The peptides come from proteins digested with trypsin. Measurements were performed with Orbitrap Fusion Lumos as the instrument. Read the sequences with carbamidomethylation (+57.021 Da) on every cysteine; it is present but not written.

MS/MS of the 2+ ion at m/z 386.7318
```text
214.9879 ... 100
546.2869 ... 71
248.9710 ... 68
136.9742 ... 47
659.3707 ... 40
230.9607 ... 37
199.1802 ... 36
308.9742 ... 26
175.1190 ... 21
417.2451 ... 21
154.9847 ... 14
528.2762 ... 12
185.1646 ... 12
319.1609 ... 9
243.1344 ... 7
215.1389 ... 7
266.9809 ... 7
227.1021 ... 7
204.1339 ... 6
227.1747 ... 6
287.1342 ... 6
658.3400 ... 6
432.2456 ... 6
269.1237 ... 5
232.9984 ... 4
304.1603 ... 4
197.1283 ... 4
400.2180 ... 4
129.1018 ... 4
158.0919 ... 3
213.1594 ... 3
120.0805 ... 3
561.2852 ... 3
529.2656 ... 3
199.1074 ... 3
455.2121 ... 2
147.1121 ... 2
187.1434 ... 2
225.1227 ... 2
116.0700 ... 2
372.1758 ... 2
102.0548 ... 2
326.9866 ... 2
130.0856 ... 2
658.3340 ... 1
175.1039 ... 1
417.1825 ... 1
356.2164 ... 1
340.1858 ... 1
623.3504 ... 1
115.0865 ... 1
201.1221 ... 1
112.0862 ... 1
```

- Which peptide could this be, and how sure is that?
  IIEVNGK, probability 0.95

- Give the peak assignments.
  y1: 147.1121
y2: 204.1339
y4: 417.2451
y5: 546.2869
y6: 659.3707
b2: 227.1747
b3: 356.2164
y1-H2O: 129.1018
y1-NH3: 130.0856
y4-NH3: 400.2180
y5-H2O: 528.2762
y5-NH3: 529.2656
a2: 199.1802
imm. E: 102.0548

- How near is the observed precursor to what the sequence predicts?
  The computed m/z is 386.7318; the error is therefore 0.0 ppm.